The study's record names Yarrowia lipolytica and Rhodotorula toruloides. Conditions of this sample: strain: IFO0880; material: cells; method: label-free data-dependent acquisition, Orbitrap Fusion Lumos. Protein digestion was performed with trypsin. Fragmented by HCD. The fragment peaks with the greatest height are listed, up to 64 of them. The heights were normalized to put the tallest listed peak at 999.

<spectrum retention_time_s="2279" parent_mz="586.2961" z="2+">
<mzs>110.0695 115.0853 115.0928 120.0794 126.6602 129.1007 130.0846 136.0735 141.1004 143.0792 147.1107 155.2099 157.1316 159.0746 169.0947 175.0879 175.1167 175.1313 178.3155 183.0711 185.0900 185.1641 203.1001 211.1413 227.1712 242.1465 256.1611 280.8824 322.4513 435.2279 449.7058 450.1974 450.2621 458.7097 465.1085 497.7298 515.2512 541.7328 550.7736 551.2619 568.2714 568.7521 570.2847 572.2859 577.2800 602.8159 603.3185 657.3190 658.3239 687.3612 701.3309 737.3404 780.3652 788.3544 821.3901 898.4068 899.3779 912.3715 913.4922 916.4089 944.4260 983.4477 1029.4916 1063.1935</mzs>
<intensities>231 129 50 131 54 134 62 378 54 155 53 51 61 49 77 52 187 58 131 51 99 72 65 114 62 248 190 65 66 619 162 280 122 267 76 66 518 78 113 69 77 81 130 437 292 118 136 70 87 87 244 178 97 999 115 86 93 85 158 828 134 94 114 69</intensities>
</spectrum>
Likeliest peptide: AAIQSEHPYR 99%
PTMs: none; Formula: C51H78N16O16; Theoretical neutral mass: 1170.5782 Da; Error: -0.4 ppm; Bond coverage: 8 of 9; Measured neutral mass: 1170.578 Da; Specificity: one end was not made by the enzyme; Order not shown by the fragments: P8-Y9
Annotated peaks: 110.0695 (Imm-H), 115.0853 (a2+), 136.0735 (Imm-Y), 143.0792 (b2+), 175.1167 (y1+), 242.1465 (int. IQ), 256.1611 (b3+), 435.2279 (y3+), 449.7058 (y7-H2O++), 450.1974 (y7-NH3++), 458.7097 (y7++), 515.2512 (y8++), 550.7736 (y9++), 572.2859 (y4+), 577.2800 (prec-H2O++), 701.3309 (y5+), 737.3404 (b7+), 788.3544 (y6+), 898.4068 (y7-H2O+), 899.3779 (y7-NH3+), 916.4089 (y7+), 1029.4916 (y8+)